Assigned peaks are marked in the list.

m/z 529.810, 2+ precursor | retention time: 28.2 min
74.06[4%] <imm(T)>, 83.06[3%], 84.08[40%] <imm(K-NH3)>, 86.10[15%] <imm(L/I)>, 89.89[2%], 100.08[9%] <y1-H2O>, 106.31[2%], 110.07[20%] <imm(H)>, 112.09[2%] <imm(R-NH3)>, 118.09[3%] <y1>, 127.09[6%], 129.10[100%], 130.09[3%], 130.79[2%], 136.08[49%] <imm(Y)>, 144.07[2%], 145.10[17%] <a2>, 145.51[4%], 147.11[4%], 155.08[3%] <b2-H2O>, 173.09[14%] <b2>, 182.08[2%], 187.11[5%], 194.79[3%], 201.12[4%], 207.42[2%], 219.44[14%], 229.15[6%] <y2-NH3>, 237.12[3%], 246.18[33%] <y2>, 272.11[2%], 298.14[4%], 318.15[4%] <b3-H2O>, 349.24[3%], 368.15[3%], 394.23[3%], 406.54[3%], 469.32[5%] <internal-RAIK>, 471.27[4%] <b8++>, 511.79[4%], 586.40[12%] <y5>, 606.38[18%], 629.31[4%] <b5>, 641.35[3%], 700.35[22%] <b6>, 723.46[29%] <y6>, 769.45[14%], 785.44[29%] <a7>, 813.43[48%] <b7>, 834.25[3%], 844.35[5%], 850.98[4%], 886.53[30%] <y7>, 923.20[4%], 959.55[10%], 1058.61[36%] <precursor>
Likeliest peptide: ATYHRAIKV, 99%
Formula: C48H79N15O12 | Monoisotopic mass: 1057.6033 Da | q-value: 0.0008 | Neutral mass: 1057.605 Da | Order not fixed by the main ion series: A1-T2

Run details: The sample was prepared from Homo sapiens. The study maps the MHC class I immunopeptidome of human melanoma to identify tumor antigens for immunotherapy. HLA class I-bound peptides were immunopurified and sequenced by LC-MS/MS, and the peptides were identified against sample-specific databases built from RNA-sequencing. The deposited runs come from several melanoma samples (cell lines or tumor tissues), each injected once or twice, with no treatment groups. No protease digestion was performed before the peptides were measured. The mass spectrometer was orbitrap.